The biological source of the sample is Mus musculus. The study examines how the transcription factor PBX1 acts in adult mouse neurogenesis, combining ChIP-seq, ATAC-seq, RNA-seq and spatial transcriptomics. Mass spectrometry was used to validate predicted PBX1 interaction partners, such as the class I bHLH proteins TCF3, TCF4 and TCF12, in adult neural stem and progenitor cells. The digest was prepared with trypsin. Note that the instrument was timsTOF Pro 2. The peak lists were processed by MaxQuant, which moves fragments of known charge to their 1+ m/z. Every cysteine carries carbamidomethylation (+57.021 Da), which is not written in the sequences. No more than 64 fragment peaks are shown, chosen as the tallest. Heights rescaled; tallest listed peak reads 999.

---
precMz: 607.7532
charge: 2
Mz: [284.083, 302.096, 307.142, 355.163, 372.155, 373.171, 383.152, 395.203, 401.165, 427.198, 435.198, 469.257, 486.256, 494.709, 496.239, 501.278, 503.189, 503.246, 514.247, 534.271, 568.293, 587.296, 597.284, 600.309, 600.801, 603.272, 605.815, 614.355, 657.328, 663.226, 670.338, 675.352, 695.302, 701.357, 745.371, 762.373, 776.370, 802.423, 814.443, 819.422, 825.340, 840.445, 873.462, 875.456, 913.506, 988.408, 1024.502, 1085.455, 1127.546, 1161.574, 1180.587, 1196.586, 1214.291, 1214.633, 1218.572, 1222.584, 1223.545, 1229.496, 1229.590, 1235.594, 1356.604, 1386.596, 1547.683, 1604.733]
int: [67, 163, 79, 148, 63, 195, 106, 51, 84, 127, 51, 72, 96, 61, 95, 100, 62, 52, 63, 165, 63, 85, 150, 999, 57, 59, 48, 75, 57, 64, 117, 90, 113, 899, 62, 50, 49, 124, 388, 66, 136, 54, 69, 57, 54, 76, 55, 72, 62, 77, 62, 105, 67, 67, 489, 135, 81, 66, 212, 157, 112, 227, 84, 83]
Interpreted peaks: 534.271 (y_4), 825.340 (y_6), 307.142 (y_2), 988.408 (y_7), 1085.455 (y_8), 663.226 (b_5-H2O), 372.155 (b_3-H2O), 503.189 (b_4-H2O), 494.709 (y_7++), 435.198 (y_3)
Peptide candidates:
#1 EPYMCVQCK, 0.90
Mods: only the fixed ones | Elemental formula: C50H79N13O16S3 | Precursor mass error: -0.9 ppm | Matched intensity: 10% | Cleavages seen: 6 of 8 | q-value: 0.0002 | Protein match: Transcriptional repressor p66 alpha (Gatad2a, Q8CHY6) | Location: 412-420 | Taxon: Mus musculus | Neutral mass: 1213.492 Da